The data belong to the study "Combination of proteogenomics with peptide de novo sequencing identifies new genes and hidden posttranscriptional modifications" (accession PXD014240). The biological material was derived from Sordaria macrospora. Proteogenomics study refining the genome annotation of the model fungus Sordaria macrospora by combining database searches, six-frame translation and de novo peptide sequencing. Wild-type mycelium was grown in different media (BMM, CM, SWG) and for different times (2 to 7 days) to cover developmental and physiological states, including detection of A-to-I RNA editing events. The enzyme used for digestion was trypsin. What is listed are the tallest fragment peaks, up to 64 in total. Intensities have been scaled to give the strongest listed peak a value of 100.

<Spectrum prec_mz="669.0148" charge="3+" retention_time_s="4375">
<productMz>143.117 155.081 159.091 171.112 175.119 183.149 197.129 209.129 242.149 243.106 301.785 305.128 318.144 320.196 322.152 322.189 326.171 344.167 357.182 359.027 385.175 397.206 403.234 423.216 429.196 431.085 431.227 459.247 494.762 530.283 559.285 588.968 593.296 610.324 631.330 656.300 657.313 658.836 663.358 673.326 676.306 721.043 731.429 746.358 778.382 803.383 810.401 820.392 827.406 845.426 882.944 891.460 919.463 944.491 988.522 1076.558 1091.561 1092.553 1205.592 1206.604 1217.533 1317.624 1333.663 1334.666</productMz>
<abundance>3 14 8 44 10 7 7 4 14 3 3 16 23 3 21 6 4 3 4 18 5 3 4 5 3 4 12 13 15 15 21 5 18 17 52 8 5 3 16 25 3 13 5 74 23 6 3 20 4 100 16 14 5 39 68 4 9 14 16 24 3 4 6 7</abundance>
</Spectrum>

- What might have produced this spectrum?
  LGAPGYIQNFVVDTAHFR - secure

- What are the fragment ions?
  a2 = 143.117; internal-PG = 155.081; b2 = 171.112; y1 = 175.119; b3 = 242.149; internal-QN = 243.106; internal-PGY = 318.144; y2 = 322.189; y7^2 = 423.216; internal-PGYI = 431.227; y3 = 459.247; y4 = 530.283; b6 = 559.285; y5 = 631.330; internal-PGYIQN = 673.326; y6 = 746.358; y7-H2O = 827.406; y7 = 845.426; y8 = 944.491; y9 = 1091.561; y11 = 1333.663; y11 iso1 = 1334.666

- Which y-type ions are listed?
  y1, y2, y3, y4, y5, y6, y7, y8, y9 and y11.